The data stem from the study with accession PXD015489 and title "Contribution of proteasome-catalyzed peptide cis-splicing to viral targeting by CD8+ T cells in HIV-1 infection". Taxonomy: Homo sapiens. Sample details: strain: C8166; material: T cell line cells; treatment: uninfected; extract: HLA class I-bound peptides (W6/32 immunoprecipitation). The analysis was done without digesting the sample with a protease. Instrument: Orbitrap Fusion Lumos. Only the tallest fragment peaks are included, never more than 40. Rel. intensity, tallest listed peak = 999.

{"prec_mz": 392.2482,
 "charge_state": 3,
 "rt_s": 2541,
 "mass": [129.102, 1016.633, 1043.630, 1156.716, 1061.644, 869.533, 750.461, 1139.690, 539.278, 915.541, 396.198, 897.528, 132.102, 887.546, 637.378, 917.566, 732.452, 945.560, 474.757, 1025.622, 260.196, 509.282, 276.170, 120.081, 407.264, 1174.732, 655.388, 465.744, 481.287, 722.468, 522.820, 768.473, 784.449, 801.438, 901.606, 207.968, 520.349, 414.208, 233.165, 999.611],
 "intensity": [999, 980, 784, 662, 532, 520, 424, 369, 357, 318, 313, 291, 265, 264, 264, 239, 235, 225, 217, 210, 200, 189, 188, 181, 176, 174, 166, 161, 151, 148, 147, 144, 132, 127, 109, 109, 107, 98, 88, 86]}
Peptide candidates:
#1 EQRLKLFKL - probable
Calculated monoisotopic mass: 1173.7234 Da | Error: -0.5 ppm | Cleavages seen: 5 of 8 | Neutral mass: 1173.723 Da | Stretches of unproven order: E1-R3, L4-K5
Explained peaks:
  1043.63 b_8
  750.46 b_6-H2O
  915.54 b_7
  396.20 b_3-H2O
  897.53 b_7-H2O
  132.10 y_1
  887.55 a_7
  637.38 b_5-H2O
  1025.62 b_8-H2O
  260.20 y_2
  509.28 b_4-H2O
  120.08 imm F
  407.26 y_3
  1174.73 prec
  655.39 b_5
  768.47 b_6
  520.35 y_4
  414.21 b_3